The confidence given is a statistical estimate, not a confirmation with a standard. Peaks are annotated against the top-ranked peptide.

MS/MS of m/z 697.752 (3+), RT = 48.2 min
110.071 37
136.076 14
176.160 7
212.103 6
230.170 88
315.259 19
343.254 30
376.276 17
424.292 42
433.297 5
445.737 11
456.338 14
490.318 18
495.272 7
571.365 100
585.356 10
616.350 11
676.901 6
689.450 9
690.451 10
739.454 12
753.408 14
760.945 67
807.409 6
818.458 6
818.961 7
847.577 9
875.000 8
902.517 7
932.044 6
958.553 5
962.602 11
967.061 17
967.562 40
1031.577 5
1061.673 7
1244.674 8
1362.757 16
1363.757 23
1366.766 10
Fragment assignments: 136.076: imm. Y, 230.170: tag ion, 315.259: a1, 343.254: b1, 376.276: y1, 424.292: y4^2+, 433.297: y2, 456.338: b2, 490.318: y3, 571.365: b3, 676.901: y8^2+, 739.454: b5, 760.945: y10^2+, 818.458: y11^2+, 818.961: y11^2+ isotope, 847.577: y4, 875.000: y12^2+, 902.517: b6, 962.602: y5, 1061.673: y6, 1244.674: b9
Interpretation: [TMT6plex]-ILDPAYQVDK[TMT6plex]GGK[TMT6plex]
How sure: 99%
Close rivals: none in contention
PTMs: a TMT 6/10/11-plex tag on the N-terminus, a TMT 6/10/11-plex tag on K10 and a TMT 6/10/11-plex tag on K13; Chemical formula: C87[13C]12H162N19[15N]3O26; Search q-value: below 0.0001; Organism: Mus musculus; Order not fixed by the main ion series: P4-A5

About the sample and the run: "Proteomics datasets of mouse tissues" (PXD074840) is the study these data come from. The sample material stems from Mus musculus. Recorded for this sample: strain: C57BL/6N; sex: male and female mixed in TMT set. The protease used was trypsin. Instrument = Orbitrap Exploris 240; fragmentation = HCD.